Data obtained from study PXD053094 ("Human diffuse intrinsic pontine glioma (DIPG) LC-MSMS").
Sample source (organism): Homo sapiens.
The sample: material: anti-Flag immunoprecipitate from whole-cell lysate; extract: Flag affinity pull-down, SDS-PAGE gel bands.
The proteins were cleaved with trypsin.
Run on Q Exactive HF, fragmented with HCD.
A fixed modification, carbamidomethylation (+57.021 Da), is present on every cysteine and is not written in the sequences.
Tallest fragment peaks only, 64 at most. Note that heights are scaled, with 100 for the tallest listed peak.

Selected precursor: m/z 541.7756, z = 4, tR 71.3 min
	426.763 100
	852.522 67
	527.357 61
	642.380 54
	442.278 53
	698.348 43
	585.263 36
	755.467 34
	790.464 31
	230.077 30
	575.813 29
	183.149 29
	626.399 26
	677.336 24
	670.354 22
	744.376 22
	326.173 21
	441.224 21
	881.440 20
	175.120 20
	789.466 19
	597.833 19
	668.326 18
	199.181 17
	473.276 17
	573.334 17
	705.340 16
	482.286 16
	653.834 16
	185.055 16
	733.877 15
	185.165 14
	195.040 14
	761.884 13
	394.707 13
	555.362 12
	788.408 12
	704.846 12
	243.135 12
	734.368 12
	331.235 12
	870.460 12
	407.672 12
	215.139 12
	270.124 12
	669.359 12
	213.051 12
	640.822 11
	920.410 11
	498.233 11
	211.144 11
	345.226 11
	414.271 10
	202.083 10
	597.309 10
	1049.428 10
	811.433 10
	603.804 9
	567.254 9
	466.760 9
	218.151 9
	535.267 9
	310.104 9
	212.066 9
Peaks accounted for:
  175.120 y1
  345.226 y3
  441.224 y7²⁺
  482.286 y4
  498.233 b4
  535.267 b9²⁺
  567.254 b5-H2O
  585.263 b5
  597.309 y5
  603.804 y10-H2O²⁺
  668.326 y11-H2O²⁺
  670.354 a6
  677.336 y11²⁺
  698.348 b6
  733.877 y12²⁺
  744.376 y6
  811.433 b7
  881.440 y7
Match: RPEN(deam)SLLEETLHFDHAVR [95%]
Modified residues: deamidation on N4; Theoretical neutral mass: 2163.0709 Da; Mass error: +1.1 ppm; Explained intensity: 25%; Taxon: Homo sapiens